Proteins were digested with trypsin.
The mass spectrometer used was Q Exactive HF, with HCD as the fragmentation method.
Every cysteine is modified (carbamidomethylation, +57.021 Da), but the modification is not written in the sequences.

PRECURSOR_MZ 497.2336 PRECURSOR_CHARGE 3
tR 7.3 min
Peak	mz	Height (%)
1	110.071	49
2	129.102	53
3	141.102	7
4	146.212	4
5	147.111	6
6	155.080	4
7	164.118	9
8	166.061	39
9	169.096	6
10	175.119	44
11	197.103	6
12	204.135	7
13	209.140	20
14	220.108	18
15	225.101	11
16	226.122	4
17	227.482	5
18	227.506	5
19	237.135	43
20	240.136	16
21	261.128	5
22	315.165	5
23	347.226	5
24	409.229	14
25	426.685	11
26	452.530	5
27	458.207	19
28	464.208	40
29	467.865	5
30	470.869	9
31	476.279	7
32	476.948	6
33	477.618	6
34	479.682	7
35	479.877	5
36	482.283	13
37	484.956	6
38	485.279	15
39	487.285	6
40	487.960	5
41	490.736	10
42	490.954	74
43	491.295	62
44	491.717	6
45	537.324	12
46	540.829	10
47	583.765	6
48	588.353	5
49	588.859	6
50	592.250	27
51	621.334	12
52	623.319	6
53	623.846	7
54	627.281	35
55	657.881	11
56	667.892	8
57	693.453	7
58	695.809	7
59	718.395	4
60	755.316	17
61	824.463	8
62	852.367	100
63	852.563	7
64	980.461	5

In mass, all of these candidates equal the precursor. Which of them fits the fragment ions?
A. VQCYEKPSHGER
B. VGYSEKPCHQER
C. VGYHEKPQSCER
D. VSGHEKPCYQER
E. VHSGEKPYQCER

Candidate E, VHSGEKPYQCER. Matching b and y ions: 2 for A, 2 for B, 2 for C, 7 for D and 11 for E.

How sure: 99%
Annotation:
* 852.367 = y6
* 110.071 = immonium H
* 175.119 = y1
* 237.135 = b2
* 464.208 = y11(3+)
* 627.281 = y10(2+)
* 592.250 = y4
* 209.140 = a2
* 755.316 = y5
* 426.685 = y6(2+)
* 490.736 = y7(2+)
* 695.809 = y11(2+)
* 583.765 = y9(2+)
* 315.165 = internal GEK
* 980.461 = y7